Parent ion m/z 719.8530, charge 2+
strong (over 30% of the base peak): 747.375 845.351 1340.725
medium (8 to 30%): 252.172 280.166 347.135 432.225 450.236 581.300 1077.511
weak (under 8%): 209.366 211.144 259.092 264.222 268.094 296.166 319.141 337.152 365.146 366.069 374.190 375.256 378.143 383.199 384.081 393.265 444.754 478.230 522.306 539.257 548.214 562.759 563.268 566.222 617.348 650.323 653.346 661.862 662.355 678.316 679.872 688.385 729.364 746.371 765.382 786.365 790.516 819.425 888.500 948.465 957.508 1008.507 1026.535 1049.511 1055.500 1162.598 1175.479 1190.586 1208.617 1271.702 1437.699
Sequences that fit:
* S[Phospho]R[Label:13C(6)]QGSLAMEELK[Label:2H(4)] (70%)
* SR[Label:13C(6)]QGS[Phospho]LAMEELK[Label:2H(4)] (20%)
The peaks do not settle the modification site.
Taxon: Homo sapiens
Peak labels (best match): 264.222 y2, 375.256 y3-H2O, 393.265 y3, 522.306 y4, 539.257 b10-H3PO4 2+, 617.348 b6-H3PO4, 653.346 y5, 688.385 b7-H3PO4, 786.365 b7, 819.425 b8-H3PO4, 948.465 b9-H3PO4, 1077.511 b10-H3PO4, 1175.479 b10, 1190.586 b11-H3PO4, 1271.702 y11

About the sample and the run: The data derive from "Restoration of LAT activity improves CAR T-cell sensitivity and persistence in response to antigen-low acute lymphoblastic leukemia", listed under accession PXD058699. Species sampled: Homo sapiens. Proteins were proteolysed with trypsin. Instrument of acquisition: Q Exactive HF-X. These are deconvoluted peaks, so an ion of higher charge, the precursor included, can appear at its 1+ m/z.